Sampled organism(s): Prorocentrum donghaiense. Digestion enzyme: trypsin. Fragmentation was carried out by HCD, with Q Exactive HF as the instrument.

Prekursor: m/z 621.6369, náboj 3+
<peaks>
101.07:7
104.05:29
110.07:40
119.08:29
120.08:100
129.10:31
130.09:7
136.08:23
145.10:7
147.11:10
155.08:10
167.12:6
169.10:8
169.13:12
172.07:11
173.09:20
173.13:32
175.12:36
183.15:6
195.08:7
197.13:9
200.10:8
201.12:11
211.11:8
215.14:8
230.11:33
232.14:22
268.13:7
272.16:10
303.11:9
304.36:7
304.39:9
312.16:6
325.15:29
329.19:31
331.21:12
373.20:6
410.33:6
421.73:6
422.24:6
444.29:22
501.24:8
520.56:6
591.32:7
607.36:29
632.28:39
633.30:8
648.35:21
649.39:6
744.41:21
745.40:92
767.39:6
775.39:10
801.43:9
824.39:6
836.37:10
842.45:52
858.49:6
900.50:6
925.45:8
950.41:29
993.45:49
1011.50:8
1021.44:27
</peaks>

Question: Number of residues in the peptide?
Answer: The peptide has 18 residues.

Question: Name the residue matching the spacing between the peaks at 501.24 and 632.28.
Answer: Measured gap 131.04 versus residue mass 131.04: a match to methionine (M).

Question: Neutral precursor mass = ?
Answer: Computed: 1861.889 Da. Method: (m/z − 1.00728) × 3.

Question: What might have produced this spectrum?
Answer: RGTDAMFGNAPPGYVPGR
Estimated probability: 0.99

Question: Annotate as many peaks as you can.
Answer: 175.12 (y1), 232.14 (y2), 329.19 (y3), 591.32 (y5), 648.35 (y6), 745.40 (y7), 373.20 (y7^2), 842.45 (y8), 421.73 (y8^2), 501.24 (b5), 632.28 (b6), 836.37 (b8), 950.41 (b9), 1021.44 (b10), 312.16 (y3-NH3), 993.45 (a10), 155.08 (internal PG), 169.10 (internal AP), 169.13 (internal VP-CO), 172.07 (internal GN), 197.13 (internal VP), 104.05 (imm M), 120.08 (imm F), 136.08 (imm Y), 422.24 (y8^2 isotope)

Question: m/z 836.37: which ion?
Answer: What appears at m/z 836.37 is b8, namely the first 8 residues (RGTDAMFG), charge 1+.

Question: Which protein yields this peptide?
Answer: PRP1 splicing factor N-terminal domain-containing protein (PCOR1329_LOCUS30901, A0ABN9SMP7, Prorocentrum cordatum), residues 52 to 69 (not unique: other genes encoding it, 1).

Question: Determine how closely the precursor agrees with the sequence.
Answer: m/z calculated: 621.6371. Resulting error: -0.3 ppm.

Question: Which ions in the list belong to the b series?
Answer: b5, b6, b8, b9 and b10.